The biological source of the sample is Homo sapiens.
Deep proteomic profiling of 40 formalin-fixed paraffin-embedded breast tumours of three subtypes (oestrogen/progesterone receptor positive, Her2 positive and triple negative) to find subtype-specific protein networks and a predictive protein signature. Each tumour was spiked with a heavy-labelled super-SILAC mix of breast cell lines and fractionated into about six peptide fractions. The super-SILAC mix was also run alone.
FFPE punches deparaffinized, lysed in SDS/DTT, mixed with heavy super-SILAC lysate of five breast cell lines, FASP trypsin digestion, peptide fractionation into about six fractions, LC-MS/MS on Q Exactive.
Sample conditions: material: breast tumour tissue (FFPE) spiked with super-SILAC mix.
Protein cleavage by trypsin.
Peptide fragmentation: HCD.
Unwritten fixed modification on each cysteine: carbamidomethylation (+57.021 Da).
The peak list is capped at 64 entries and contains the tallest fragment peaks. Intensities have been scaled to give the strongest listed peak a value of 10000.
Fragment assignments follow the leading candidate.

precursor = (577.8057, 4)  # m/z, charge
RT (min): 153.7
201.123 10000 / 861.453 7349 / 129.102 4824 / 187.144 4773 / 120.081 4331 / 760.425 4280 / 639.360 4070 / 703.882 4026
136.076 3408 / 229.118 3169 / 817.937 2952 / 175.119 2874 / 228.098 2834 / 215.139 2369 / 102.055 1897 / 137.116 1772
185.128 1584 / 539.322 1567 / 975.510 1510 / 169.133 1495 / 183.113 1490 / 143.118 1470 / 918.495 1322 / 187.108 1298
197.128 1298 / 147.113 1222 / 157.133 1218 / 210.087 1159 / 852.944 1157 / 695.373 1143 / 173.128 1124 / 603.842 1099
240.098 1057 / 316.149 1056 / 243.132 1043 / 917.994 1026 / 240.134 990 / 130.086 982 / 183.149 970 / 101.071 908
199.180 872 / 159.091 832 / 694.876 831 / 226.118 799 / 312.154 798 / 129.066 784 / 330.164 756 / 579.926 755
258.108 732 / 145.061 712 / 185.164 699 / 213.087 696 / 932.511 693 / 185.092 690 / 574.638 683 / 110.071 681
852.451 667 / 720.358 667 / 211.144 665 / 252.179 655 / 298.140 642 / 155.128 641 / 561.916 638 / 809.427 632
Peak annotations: 175.119 [y1], 539.322 [y8^2], 603.842 [y9^2], 639.360 [y10^2], 703.882 [y11^2], 760.425 [y12^2], 817.937 [y13^2], 861.453 [y14^2], 574.638 [y14^3], 917.994 [y15^2], 975.510 [y16^2], 145.061 [b2], 720.358 [y5-17], 932.511 [y7-17], 694.876 [y11-18^2], 695.373 [y11-17^2], 809.427 [y13-17^2], 852.451 [y14-18^2], 852.944 [y14-17^2], 228.098 [b3-18], 173.128 [int. LS-28], 183.113 [int. LS-18], 187.144 [int. TL-28], 197.128 [int. TL-18], 201.123 [int. LS], 215.139 [int. TL], 229.118 [int. LD], 243.132 [int. LE], 298.140 [int. DLS-18], 312.154 [int. TLD-18], 316.149 [int. DLS], 330.164 [int. TLD], 101.071 [imm. Q], 102.055 [imm. E], 120.081 [imm. F], 918.495 [y15^2 isotope]
Peptide matches:
- GSTLDLSDLEAEKLVMFQRR (secure, 99%)
PTMs: none | Calculated mass: 2307.1893 Da | Explained intensity: 70% | Precursor neutral mass: 2307.194 Da | Order taken from the database: G1-S2, T3-L4, K13-R19